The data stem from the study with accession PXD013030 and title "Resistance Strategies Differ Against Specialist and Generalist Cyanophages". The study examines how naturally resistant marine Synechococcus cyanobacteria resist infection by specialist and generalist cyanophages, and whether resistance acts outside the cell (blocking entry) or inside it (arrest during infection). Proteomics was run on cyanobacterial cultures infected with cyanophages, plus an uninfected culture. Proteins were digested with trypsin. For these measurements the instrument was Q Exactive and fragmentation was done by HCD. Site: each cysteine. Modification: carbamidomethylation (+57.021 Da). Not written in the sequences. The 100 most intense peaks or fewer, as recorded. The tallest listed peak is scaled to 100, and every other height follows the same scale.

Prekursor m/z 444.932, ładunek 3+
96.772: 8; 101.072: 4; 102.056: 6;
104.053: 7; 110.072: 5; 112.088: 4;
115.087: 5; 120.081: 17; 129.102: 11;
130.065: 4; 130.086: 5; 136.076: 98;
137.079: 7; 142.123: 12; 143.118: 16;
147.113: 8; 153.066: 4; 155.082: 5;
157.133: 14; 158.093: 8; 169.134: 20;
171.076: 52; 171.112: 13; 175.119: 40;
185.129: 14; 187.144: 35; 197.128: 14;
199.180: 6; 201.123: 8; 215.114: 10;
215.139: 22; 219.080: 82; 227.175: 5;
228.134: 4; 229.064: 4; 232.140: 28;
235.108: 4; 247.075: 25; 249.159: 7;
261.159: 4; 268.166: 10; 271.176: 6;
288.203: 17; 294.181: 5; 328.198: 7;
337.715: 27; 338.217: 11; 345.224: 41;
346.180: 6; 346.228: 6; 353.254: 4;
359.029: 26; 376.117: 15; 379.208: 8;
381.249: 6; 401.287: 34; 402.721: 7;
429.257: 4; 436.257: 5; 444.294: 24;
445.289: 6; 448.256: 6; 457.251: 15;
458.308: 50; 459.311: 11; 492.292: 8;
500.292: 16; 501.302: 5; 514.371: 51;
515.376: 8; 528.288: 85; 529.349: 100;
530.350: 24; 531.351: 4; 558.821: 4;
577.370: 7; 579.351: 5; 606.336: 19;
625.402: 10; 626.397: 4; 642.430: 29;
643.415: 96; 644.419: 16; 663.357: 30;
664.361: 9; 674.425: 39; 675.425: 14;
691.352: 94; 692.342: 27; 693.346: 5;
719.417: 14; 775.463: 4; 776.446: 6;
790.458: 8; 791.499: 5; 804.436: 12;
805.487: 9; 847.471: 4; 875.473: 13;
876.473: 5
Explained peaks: 175.119: y1 +R | 232.140: y2 +G | 345.224: y3 +L | 458.308: y4 +L | 529.349: y5 +A | 642.430: y6 +L | 805.487: y7 +Y | 457.251: b5 | 528.288: b6 +A | 691.352: b7 +Y | 346.180: b7 2+ | 804.436: b8 +L | 402.721: b8 2+ | 875.473: b9 +A | 158.093: y1-NH3 | 215.114: y2-NH3 | 328.198: y3-NH3 | 625.402: y6-NH3 | 429.257: a5 | 500.292: a6 | 663.357: a7 | 776.446: a8 | 112.088: imm(R-NH3) | 136.076: imm(Y) | 137.079: imm(Y) isotope | 346.228: y3 isotope | 459.311: y4 isotope | 530.350: y5 isotope | 531.351: y5 2nd isotope | 664.361: a7 isotope | 876.473: b9 isotope
Peptide: RAASAAYLALLGR, confident
Mods: none
Calculated mass: 1331.7674 Da
Bonds covered: 8 of 12
Neutral mass: 1331.774 Da
Cleavage: one end was not made by the enzyme